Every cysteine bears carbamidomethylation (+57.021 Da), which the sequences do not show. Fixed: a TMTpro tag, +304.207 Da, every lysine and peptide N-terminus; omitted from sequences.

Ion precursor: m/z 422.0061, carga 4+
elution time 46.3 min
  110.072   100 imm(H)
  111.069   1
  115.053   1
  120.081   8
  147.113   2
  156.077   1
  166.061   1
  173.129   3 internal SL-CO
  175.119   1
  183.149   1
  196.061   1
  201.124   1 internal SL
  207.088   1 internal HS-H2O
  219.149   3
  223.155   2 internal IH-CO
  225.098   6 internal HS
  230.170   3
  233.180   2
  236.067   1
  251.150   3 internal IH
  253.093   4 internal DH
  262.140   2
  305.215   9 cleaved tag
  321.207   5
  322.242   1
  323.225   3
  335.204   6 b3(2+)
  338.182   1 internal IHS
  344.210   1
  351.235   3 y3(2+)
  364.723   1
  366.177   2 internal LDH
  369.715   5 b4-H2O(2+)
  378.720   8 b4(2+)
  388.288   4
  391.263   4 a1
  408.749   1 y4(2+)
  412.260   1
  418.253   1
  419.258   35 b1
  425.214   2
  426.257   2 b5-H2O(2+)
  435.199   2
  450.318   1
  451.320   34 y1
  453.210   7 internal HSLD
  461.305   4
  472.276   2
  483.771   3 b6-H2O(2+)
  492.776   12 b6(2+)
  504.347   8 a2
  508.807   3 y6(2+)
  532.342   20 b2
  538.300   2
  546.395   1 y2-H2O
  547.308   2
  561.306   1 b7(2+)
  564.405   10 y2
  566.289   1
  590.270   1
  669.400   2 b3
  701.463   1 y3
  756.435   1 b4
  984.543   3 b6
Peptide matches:
#1 NIHSLDHLK	firm, 99%
Theoretical neutral mass: 1683.9917 Da; Backbone bonds with an ion: 8 of 8; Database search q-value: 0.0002; Protein match: Protein CLEC16A (CLEC16A, Q2KHT3)

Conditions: Sample conditions: organism: Homo sapiens; influenza A virus; strain: A549; material: cells; fraction: F13. Cleavage enzyme: trypsin. The spectra were recorded with HCD fragmentation.